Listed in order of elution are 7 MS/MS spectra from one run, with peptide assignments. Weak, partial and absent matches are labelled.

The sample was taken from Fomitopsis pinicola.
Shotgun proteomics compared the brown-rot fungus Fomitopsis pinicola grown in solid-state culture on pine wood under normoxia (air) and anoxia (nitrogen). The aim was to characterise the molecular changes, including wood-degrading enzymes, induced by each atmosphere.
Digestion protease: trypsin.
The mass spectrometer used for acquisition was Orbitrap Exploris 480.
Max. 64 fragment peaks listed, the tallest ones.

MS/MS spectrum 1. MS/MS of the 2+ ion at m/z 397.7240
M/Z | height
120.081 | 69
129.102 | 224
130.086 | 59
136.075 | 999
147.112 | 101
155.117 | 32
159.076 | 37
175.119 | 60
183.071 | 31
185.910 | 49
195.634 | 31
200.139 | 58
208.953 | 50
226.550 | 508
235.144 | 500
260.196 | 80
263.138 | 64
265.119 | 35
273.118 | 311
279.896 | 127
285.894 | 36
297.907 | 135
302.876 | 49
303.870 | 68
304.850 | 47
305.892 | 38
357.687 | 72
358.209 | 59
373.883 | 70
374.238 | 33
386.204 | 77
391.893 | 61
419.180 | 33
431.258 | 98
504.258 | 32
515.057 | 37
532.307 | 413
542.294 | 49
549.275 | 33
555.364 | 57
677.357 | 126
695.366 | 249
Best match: VYTGNIK, probability 0.95
Modifications: none | Explained intensity: 64% | Bonds covered: 6 of 6 | Stretches of unproven order: none
Fragment matches:
* 129.102 = y1-H2O
* 130.086 = y1-NH3
* 136.075 = Y immonium
* 147.112 = y1
* 159.076 = internal TG
* 235.144 = a2
* 260.196 = y2
* 263.138 = b2
* 265.119 = internal YT
* 273.118 = internal TGN
* 374.238 = y3
* 386.204 = internal TGNI
* 431.258 = y4
* 532.307 = y5
* 677.357 = y6-H2O
* 695.366 = y6

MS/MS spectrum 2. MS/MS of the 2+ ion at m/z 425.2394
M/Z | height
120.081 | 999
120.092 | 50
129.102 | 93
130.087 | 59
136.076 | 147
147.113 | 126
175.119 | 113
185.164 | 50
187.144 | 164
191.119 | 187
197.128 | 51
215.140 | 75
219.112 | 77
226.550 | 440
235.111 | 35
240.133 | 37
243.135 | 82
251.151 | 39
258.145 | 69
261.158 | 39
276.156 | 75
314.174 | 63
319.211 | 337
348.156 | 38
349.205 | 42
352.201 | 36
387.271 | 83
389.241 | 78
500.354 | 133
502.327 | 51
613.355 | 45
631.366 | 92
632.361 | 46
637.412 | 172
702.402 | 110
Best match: FAELIEK, probability 0.95
Modifications: none | Explained intensity: 54% | Bonds covered: 6 of 6 | Stretches of unproven order: none
Fragment matches:
* 120.081 = F immonium
* 129.102 = y1-H2O
* 130.087 = y1-NH3
* 147.113 = y1
* 191.119 = a2
* 215.140 = internal EL-CO
* 219.112 = b2
* 243.135 = internal EL
* 258.145 = y2-H2O
* 276.156 = y2
* 314.174 = internal AEL
* 348.156 = b3
* 389.241 = y3
* 502.327 = y4
* 613.355 = y5-H2O
* 631.366 = y5
* 702.402 = y6

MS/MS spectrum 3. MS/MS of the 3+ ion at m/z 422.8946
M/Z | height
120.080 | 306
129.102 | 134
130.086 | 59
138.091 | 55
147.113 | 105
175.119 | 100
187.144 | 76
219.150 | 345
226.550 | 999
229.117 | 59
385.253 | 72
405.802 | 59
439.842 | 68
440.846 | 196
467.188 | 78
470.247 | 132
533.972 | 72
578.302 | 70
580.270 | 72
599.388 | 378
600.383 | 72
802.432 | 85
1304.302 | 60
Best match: LDVHDIANLEK, probability 0.90
Modifications: none | Explained intensity: 18% | Bonds covered: 5 of 10 | Stretches of unproven order: L1-D2, I6-E10
Fragment matches:
* 129.102 = y1-H2O
* 130.086 = y1-NH3
* 147.113 = y1
* 229.117 = b2
* 470.247 = y8^2+
* 580.270 = b5
* 802.432 = y7

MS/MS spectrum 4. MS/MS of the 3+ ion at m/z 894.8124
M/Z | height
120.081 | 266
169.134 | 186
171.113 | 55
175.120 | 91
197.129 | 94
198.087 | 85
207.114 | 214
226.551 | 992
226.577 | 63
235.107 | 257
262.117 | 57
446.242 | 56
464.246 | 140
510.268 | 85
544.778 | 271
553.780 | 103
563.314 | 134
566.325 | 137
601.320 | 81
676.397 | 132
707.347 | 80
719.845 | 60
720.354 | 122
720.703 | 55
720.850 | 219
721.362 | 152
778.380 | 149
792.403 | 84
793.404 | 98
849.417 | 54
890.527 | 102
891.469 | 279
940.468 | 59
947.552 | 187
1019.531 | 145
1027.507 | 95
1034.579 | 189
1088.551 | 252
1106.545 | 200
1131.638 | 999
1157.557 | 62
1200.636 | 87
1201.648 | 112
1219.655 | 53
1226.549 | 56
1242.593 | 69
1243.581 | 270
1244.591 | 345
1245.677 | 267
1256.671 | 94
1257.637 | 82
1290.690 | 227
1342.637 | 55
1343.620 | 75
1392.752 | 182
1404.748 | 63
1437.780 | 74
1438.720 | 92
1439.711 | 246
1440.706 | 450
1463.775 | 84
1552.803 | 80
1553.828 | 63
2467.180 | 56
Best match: unidentified

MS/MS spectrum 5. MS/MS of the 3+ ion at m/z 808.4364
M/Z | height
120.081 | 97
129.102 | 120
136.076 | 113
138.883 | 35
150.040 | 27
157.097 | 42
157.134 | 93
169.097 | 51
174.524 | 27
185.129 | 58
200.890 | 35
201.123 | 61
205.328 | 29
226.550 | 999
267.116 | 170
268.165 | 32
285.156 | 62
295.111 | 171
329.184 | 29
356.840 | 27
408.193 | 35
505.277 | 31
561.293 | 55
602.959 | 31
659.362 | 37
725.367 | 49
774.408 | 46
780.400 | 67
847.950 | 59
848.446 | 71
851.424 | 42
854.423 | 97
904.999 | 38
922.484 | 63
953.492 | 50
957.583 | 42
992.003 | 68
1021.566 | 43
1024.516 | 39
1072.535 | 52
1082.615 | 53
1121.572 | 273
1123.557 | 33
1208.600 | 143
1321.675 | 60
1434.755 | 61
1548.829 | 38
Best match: IASGLSSIFLNANDGKYSISPIR, probability 0.60
Fragment matches:
* 120.081 = F immonium
* 136.076 = Y immonium
* 157.134 = a2
* 185.129 = b2
* 329.184 = b4
* 774.408 = y14^2+
* 847.950 = y15^2+
* 848.446 = y15^2+ iso1
* 1434.755 = y13
Likely co-fragmented peptide: MYISPAVEAFGFQR, charge 2, m/z 808.40; its peaks: b2 295.111, b3 408.193, y7 854.423, y8 953.492, y10 1121.572

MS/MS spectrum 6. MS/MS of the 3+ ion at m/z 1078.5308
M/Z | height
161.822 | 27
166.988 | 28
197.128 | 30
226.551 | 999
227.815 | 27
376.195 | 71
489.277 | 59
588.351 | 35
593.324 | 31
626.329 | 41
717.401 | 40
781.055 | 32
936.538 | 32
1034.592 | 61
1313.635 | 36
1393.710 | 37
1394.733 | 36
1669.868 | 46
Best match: LLDHFPLVVFQTGSGTQSNM(ox)NVNEVISNR isolated at M+1, probability 0.25; GYVQNLWLYGPEHYVTEVGTMNAFAVFK, probability 0.15
Different peptides fit this precursor.
Fragment matches for the first candidate:
* 376.195 = y3
* 489.277 = y4
* 588.351 = y5
* 626.329 = b5
* 717.401 = y6
* 1034.592 = b9

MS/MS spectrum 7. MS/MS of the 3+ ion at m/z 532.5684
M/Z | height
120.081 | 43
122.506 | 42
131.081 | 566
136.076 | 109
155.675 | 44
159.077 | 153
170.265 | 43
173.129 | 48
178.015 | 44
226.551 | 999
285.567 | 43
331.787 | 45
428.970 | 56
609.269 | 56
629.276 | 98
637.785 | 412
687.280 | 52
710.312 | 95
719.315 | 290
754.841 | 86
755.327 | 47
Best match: not identified